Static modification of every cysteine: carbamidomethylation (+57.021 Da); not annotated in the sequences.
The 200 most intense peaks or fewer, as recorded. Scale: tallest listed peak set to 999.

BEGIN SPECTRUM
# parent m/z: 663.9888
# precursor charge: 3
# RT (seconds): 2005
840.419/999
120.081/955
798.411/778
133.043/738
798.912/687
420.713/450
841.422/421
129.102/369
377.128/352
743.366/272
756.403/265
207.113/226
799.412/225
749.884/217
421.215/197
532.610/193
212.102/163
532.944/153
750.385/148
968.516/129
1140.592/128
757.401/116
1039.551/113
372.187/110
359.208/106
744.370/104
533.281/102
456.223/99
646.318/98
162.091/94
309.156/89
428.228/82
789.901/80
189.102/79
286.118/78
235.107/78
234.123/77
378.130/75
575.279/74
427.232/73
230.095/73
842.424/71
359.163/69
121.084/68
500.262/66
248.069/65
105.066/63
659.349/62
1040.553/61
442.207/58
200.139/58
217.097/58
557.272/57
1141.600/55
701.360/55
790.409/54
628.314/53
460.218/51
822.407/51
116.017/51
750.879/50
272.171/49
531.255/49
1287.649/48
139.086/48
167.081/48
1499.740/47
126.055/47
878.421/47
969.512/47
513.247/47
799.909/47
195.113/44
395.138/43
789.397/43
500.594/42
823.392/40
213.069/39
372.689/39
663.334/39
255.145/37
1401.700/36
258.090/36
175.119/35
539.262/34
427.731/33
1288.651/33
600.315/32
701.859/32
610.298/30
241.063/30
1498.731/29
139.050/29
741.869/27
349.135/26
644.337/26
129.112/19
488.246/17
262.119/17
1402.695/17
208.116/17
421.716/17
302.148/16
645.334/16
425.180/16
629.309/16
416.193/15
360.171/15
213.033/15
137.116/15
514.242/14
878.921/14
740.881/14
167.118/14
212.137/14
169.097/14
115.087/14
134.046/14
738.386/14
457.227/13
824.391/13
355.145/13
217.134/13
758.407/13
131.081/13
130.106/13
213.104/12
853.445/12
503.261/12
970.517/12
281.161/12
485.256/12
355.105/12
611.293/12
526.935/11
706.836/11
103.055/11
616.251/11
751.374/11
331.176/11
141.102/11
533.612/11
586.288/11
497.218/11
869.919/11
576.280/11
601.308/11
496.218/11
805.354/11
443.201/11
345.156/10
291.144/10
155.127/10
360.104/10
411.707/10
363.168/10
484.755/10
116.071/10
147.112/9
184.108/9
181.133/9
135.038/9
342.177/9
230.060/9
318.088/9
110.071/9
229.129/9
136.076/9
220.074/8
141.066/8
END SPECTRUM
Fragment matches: 120.08 immonium F, 121.08 immonium F 13C, 129.11 immonium R, 133.04 immonium C(cam), 134.05 immonium C(cam) 13C, 141.10 internal PA-CO, 167.12 internal PP-CO, 169.10 internal PA, 175.12 y1+, 184.11 internal PN-CO, 195.11 internal PP, 200.14 internal AK, 207.11 a2+, 208.12 a2+ 13C, 212.10 internal PN, 217.10 b2-H2O+, 220.07 internal SC-CO, 230.06 internal SC-H2O, 230.10 internal CP-CO, 234.12 internal NF-CO, 235.11 b2+, 248.07 internal SC, 255.15 y2-NH3+, 258.09 internal CP, 262.12 internal NF, 272.17 y2+, 309.16 internal PPN, 342.18 y3-NH3+, 345.16 internal NFT-H2O, 355.15 internal CPP, 363.17 internal NFT, 372.19 y7++, 372.69 y7++ 13C, 377.13 b3-H2O+, 378.13 b3-H2O+ 13C, 395.14 b3+, 411.71 y8-H2O++, 420.71 y8++, 421.22 y8++ 13C, 421.72 y8++ 13C2, 456.22 internal PPNF, 457.23 internal PPNF 13C, 460.22 internal PNFT, 488.25 y4+, 531.26 internal PNFTA, 532.61 y15+++, 532.94 y15+++ 13C, 533.28 y15+++ 13C2, 533.61 y15+++ 13C3, 557.27 y5-H2O+, 575.28 y5+, 576.28 y5+ 13C, 644.34 y12++, 646.32 y6+, 659.35 internal PNFTAK, 701.36 y13++, 701.86 y13++ 13C, 740.88 y14-H2O++, 743.37 y7+, 744.37 y7+ 13C, 749.88 y14++, 750.39 y14++ 13C, 789.90 y15-NH3++, 790.41 y15-NH3++ 13C, 798.41 y15++, 798.91 y15++ 13C, 799.41 y15++ 13C2, 799.91 y15++ 13C3, 822.41 y8-H2O+, 823.39 y8-NH3+, 824.39 y8-NH3+ 13C, 840.42 y8+, 841.42 y8+ 13C, 842.42 y8+ 13C2, 869.92 y16-NH3++, 878.42 y16++, 878.92 y16++ 13C, 968.52 y9+, 969.51 y9+ 13C, 970.52 y9+ 13C2, 1039.55 y10+, 1040.55 y10+ 13C, 1140.59 y11+, 1141.60 y11+ 13C, 1401.70 y13+, 1402.70 y13+ 13C
Potential peptides: {"FSCPPNFTAKPPASESPR": 0.99}
Elemental formula: C88H132N24O27S
Calculated mass: 1988.9414 Da
Matched intensity: 78%
Backbone bonds with an ion: 15 of 17
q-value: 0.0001
Protein match: DNA-directed RNA polymerase I subunit RPA34 (POLR1G, O15446)
Residues: 12-29
Precursor neutral mass: 1988.945 Da

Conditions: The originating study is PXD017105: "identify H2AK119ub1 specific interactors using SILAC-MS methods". Taxon: Homo sapiens. Sample conditions: strain: HEK293T; material: nuclear extract pull-down; extract: mononucleosome pull-down, in-gel digest; bait: H2AK119ub1 mononucleosome and unmodified H2A mononucleosome mixed. The proteins had been digested by trypsin. Fragmentation was carried out by HCD, with Q Exactive as the instrument.